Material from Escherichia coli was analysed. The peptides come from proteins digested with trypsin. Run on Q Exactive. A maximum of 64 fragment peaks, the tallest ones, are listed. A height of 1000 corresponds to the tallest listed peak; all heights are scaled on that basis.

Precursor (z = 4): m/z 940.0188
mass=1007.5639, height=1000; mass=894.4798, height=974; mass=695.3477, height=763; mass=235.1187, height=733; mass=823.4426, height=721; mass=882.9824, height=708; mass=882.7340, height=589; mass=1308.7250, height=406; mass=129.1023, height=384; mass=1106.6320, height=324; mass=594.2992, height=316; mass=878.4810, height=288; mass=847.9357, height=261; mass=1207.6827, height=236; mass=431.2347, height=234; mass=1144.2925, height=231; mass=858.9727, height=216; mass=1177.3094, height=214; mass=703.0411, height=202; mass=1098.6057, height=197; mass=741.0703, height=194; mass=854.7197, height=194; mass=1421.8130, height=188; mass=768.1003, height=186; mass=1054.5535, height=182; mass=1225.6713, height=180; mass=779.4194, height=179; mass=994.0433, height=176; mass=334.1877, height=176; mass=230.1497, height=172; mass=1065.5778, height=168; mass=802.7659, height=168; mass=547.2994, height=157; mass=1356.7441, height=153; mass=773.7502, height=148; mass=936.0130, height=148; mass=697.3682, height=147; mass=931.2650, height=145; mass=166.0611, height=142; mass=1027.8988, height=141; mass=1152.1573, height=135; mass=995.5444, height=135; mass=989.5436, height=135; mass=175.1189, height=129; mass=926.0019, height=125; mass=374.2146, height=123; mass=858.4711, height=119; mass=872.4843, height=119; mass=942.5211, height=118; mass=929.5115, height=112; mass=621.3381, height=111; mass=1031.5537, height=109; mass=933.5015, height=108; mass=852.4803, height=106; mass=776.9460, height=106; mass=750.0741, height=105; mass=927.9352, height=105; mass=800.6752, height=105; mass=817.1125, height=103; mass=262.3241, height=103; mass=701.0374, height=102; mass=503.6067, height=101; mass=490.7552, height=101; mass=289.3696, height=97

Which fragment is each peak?
y1 at 175.1189 | y4 at 374.2146 | y5 at 431.2347 | y6 at 594.2992 | y7 at 695.3477 | y8 at 823.4426 | y9 at 894.4798 | y10 at 1007.5639 | y11 at 1106.6320 | y12 at 1207.6827 | y13 at 1308.7250 | y14 at 1421.8130 | y23(3+) at 768.1003 | y32(3+) at 1065.5778 | y33(3+) at 1098.6057 | y34(3+) at 1144.2925 | y34(4+) at 858.4711 | y35(4+) at 882.7340 | b2 at 230.1497 | b12(2+) at 621.3381 | b23(3+) at 779.4194 | b24(3+) at 817.1125 | y10-H2O at 989.5436 | internal PH at 235.1187 | internal PHV at 334.1877 | internal PHVNV at 547.2994 | y35(4+) iso1 at 882.9824

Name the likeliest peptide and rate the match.
TKPHVNVGTIGHVDHGKTTLTAAITTVLAKTYGGAAR
Match probability: 98%
Also possible: nothing close